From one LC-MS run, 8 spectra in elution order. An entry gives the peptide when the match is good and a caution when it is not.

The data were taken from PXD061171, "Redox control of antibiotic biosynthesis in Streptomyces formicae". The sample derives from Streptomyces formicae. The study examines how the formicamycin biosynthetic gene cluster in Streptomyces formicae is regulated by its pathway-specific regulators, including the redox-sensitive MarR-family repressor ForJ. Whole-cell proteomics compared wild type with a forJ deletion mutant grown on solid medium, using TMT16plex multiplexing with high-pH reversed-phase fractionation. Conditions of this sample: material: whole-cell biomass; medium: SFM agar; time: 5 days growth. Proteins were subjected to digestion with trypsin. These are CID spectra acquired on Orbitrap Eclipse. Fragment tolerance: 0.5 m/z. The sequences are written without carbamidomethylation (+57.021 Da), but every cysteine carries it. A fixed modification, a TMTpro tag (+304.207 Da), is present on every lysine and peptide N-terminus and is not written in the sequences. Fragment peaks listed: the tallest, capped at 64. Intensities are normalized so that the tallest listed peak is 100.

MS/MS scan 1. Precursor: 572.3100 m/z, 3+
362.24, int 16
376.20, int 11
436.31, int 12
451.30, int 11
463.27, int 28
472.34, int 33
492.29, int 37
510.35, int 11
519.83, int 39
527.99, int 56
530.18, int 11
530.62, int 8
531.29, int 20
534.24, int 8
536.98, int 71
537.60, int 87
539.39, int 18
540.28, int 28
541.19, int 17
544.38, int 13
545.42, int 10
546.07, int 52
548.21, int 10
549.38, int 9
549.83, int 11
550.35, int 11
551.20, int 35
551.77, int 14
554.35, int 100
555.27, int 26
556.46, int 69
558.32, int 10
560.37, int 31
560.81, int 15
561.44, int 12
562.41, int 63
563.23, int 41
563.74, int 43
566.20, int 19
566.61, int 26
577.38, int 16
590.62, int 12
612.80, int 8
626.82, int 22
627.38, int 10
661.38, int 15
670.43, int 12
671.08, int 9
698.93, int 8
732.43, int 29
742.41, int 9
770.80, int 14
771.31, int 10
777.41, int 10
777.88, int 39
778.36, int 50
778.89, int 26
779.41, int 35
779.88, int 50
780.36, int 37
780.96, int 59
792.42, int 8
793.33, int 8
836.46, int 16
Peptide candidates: {"RGFSSGSAVVSGGSR": "confident"}
Molecular formula: C65[13C]7H120N22[15N]2O24
Calculated mass: 1713.9083 Da
Peak assignments:
y(4)	376.20
y(5)	463.27
y(6)	562.41
y(7)	661.38
y(8)	732.43
b(7)²⁺	492.29
b(8)²⁺	527.99
b(9)²⁺	577.38
b(10)²⁺	626.82
b(11)²⁺	670.43
b(12)²⁺	698.93
p-H2O³⁺	566.61

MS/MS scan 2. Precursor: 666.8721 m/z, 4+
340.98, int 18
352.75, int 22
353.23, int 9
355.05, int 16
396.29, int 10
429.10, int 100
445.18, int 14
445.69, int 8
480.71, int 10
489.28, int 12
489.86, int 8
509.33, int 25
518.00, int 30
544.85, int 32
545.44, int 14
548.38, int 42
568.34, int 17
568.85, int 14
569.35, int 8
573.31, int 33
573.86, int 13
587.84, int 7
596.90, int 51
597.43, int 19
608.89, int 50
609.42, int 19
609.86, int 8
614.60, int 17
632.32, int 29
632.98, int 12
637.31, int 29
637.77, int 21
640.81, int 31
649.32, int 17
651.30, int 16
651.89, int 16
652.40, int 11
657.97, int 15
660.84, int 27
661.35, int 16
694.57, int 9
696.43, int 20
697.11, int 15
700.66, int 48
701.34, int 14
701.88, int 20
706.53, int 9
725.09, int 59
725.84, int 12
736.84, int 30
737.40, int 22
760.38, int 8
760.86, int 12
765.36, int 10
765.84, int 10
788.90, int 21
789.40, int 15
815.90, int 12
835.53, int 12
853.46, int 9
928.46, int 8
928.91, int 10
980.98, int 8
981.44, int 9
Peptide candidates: {"SAGVGVGGAGAGAGAGAGTGSVSRPK": "confident"}
Molecular formula: C99[13C]14H192N32[15N]4O37
Calculated mass: 2663.4600 Da
Peak assignments:
y(2)	548.38
y(7)²⁺	518.00
y(9)²⁺	596.90
y(13)²⁺	725.09
y(14)²⁺	760.38
y(15)²⁺	788.90
b(13)²⁺	608.89
b(14)²⁺	637.31
b(16)²⁺	701.34
b(17)²⁺	736.84
b(18)²⁺	765.36
b(23)²⁺	980.98

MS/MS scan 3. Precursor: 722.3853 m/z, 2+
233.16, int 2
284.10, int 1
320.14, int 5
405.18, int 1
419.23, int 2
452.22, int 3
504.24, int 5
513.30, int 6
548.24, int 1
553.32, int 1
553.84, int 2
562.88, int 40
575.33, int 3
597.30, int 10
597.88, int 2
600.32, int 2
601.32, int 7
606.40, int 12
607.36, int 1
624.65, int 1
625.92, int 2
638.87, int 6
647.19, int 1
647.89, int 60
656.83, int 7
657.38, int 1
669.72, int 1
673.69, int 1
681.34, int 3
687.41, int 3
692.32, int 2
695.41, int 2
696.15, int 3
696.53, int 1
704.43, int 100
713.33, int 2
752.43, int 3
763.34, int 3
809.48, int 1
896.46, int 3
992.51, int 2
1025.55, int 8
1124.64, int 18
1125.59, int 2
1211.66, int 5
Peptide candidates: {"FTQAGSEVSTL": "fairly confident"}
Molecular formula: C57[13C]7H103N13[15N]2O22
Calculated mass: 1442.7578 Da
Peak assignments:
y(2)	233.16
y(3)	320.14
y(4)	419.23
y(8)	763.34
b(1)	452.22
b(2)	553.32
b(3)	681.34
b(4)	752.43
b(6)	896.46
b(7)	1025.55
b(8)	1124.64
b(9)	1211.66
b(8) 13C	1125.59

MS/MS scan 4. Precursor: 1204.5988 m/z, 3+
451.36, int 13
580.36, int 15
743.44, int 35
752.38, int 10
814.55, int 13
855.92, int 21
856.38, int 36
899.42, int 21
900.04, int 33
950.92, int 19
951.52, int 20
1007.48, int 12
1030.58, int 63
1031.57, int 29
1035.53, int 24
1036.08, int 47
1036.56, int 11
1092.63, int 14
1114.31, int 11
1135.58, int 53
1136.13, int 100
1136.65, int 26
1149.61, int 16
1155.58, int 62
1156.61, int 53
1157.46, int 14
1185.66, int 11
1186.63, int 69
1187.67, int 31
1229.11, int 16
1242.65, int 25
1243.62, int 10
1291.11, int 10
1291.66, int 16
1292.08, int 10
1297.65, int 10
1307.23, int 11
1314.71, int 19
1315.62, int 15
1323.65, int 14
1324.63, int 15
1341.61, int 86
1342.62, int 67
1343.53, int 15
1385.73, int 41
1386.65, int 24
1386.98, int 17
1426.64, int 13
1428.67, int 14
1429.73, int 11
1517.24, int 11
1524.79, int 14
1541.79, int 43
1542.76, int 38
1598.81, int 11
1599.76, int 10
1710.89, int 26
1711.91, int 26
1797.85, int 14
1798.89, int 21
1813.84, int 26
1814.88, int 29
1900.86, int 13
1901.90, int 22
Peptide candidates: {"GFDGASCGVSVSIGSQ(+0.98)SPDIAQGVDTAYEK": "tentative", "GFDGASCGVSVSIGSQSPDIAQGVDTAYEK selected as M+1": "doubtful", "GFDGASCGVSVSIGSQSPDIAQ(+0.98)GVDTAYEK": "doubtful"}
Peak assignments, taking the likeliest candidate:
y(1)	451.36
y(2)	580.36
y(3)	743.44
y(4)	814.55
y(6)	1030.58
y(8)	1186.63
y(9)	1314.71
y(10)	1385.73
y(13)	1710.89
y(13)²⁺	855.92
y(14)	1797.85
y(16)²⁺	1007.48
y(17)²⁺	1036.08
y(18)²⁺	1092.63
y(19)²⁺	1136.13
y(20)²⁺	1185.66
y(21)²⁺	1229.11
y(23)²⁺	1307.23
b(5)	752.38
b(9)	1155.58
b(11)	1341.61
b(12)	1428.67
b(13)	1541.79
b(14)	1598.81
b(17)	1901.90
b(17)²⁺	951.52
b(20)²⁺	1114.31
b(21)²⁺	1149.61
b(24)²⁺	1291.66
y(9)-NH3	1297.65
b(11)-H2O	1323.65
y(6) 13C	1031.57
b(9) 13C	1156.61
y(8) 13C	1187.67
y(9) 13C	1315.62
b(11) 13C	1342.62
y(10) 13C	1386.65
b(12) 13C	1429.73
b(13) 13C	1542.76
b(14) 13C	1599.76
y(13) 13C	1711.91

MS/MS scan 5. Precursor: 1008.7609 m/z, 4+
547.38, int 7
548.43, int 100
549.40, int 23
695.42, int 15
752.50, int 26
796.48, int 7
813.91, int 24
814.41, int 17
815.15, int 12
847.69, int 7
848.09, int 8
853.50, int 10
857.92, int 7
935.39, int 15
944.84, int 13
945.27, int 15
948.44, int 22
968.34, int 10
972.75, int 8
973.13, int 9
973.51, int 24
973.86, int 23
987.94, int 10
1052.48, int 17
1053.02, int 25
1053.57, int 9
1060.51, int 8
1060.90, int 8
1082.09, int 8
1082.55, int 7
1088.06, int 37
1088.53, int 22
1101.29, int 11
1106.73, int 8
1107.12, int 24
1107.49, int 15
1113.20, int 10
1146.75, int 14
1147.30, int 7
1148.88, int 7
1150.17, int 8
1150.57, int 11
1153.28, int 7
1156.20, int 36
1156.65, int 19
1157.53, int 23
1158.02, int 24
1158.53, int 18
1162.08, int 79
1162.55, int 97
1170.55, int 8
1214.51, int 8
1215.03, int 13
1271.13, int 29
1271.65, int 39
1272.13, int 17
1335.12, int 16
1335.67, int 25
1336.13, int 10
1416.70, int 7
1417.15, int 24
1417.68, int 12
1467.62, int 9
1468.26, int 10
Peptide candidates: {"VTETELAAHEAGLSCDDPINIQYTSGTTGFPK selected as M+1": "fairly confident"}
Molecular formula: C163[13C]14H278N40[15N]4O60S
Calculated mass: 4030.0127 Da
Peak assignments:
y(2)	548.43
y(3)	695.42
y(4)	752.50
y(5)	853.50
b(13)²⁺	813.91
b(17)²⁺	1052.48
b(18)²⁺	1101.29
b(19)²⁺	1158.02
b(20)²⁺	1215.03
b(21)²⁺	1271.13
b(22)²⁺	1335.12
b(23)²⁺	1417.15
b(24)²⁺	1467.62
y(2) 13C	549.40

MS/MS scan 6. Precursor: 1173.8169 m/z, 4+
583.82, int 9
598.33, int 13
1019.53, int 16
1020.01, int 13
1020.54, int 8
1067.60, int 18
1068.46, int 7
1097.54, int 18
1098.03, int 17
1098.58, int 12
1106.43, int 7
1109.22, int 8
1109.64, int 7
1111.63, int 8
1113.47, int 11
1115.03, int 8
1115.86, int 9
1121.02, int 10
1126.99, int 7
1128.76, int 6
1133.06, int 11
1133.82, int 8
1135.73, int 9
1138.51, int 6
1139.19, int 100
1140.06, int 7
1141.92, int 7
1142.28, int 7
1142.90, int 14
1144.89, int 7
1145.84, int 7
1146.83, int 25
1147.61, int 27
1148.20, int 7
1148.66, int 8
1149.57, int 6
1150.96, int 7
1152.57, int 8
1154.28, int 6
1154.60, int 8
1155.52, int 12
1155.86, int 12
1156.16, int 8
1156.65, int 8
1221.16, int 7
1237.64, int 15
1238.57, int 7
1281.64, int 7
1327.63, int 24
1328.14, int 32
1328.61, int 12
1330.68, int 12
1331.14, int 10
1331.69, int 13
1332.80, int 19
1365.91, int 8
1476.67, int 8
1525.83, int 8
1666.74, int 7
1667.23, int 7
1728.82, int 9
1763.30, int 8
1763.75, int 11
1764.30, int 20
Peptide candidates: {"ADDSCTIVAGGTYDDSVGYFVRPTVVECADPENEVFK selected as M+1": "fairly confident"}
Molecular formula: C192[13C]14H314N46[15N]4O70S2
Calculated mass: 4690.2340 Da
Peak assignments:
y(2)	598.33
y(8)	1281.64
y(15)²⁺	1019.53
y(16)²⁺	1097.54
y(20)²⁺	1330.68
y(28)³⁺	1152.57
b(7)	1067.60
b(9)	1237.64
b(22)²⁺	1327.63
b(26)²⁺	1525.83
y(7)²⁺ or b(8)²⁺	583.82
b(30)²⁺ or y(29)²⁺	1763.30
b(7) 13C	1068.46
b(9) 13C	1238.57

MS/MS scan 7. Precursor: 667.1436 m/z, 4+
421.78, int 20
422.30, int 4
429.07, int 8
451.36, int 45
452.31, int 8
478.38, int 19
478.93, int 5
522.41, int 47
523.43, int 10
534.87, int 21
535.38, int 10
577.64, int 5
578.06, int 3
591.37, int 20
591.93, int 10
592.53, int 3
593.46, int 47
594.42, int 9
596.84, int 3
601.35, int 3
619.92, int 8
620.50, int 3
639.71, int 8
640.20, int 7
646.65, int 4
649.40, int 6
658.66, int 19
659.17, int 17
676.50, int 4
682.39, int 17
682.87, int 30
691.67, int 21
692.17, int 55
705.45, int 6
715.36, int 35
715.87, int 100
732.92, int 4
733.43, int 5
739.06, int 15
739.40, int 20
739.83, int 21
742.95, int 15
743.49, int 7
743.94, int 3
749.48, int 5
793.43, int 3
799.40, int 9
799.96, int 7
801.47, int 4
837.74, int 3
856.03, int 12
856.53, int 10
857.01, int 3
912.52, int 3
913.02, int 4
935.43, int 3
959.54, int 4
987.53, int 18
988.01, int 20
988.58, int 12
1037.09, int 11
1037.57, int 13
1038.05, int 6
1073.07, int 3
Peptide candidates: {"IGTEHILLGLIHEGEGVAAK": "confident"}
Molecular formula: C108[13C]14H203N27[15N]4O34
Calculated mass: 2664.5460 Da
Peak assignments:
y(1)	451.36
y(2)	522.41
y(3)	593.46
y(5)	749.48
y(12)²⁺	742.95
y(13)²⁺	799.40
y(14)²⁺	856.03
y(15)²⁺	912.52
b(4)	705.45
b(5)²⁺	421.78
b(6)²⁺	478.38
b(8)²⁺	591.37
b(10)²⁺	676.50
b(16)²⁺	988.01
b(18)³⁺	715.87
b(19)³⁺	739.40
b(7)²⁺ or b(12)³⁺	534.87
b(17)³⁺ or y(4)	692.17
y(1) 13C	452.31
y(2) 13C	523.43
y(3) 13C	594.42

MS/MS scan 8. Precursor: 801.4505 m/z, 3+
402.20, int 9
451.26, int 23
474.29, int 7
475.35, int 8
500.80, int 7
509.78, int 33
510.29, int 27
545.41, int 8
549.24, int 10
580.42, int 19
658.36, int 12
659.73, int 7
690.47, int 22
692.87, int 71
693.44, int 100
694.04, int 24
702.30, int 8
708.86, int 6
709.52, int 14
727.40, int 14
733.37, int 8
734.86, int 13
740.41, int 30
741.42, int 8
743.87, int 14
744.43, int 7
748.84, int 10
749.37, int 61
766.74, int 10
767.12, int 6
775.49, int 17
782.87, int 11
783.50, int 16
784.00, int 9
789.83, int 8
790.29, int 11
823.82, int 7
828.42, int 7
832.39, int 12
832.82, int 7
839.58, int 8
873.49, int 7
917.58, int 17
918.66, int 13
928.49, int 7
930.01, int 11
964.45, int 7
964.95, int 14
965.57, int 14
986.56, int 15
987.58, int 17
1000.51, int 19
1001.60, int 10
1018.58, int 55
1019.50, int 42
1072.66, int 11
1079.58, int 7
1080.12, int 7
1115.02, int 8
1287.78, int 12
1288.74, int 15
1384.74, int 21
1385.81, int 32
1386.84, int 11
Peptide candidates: {"AVGTGINTPPGFSAAVIAEVAR": "fairly confident"}
Molecular formula: C101[13C]7H177N27[15N]2O32
Calculated mass: 2401.3290 Da
Peak assignments:
y(4)	474.29
y(5)	545.41
y(6)	658.36
y(8)	828.42
y(10)	986.56
y(13)	1287.78
y(14)	1384.74
y(14)²⁺	692.87
y(20)²⁺	964.45
b(2)	475.35
b(5)	690.47
b(7)	917.58
b(8)	1018.58
b(8)²⁺	509.78
b(12)²⁺	708.86
b(17)²⁺	930.01
b(20)²⁺	1079.58
y(7)-NH3	740.41
b(8)-H2O	1000.51
a(6)	775.49
y(7)-NH3 13C	741.42
b(8) 13C	1019.50